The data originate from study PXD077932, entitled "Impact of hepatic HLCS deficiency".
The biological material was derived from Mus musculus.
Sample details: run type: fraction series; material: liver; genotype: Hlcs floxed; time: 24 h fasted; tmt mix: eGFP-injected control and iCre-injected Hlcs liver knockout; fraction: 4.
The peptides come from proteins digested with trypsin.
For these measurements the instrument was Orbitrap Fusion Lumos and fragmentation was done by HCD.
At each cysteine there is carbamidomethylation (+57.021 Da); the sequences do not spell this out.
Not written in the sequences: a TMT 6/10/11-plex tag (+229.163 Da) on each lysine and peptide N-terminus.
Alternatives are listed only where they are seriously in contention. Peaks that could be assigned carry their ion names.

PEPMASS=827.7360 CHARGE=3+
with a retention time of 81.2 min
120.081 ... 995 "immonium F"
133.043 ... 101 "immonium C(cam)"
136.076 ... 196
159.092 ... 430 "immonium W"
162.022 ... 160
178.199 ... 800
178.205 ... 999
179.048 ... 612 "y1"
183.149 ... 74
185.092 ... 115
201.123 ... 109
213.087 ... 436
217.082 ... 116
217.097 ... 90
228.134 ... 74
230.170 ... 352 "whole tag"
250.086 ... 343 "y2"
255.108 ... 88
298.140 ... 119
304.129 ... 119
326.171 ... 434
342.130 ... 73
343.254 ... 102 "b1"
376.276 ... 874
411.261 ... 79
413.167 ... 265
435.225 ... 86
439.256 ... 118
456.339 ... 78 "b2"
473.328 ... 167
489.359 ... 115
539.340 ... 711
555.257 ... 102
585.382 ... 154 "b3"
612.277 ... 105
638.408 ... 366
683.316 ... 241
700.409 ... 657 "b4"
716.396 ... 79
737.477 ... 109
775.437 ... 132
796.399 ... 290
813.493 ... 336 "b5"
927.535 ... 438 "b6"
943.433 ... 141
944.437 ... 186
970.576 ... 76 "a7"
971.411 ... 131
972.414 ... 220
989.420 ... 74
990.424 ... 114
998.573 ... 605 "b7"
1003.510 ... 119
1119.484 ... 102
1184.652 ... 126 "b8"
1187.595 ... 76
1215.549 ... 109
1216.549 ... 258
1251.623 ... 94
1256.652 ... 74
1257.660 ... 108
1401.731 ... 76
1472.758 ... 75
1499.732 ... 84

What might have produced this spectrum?
ILEDLNAWSEAQNFANSVAC (firm)

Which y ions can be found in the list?
y1 and y2.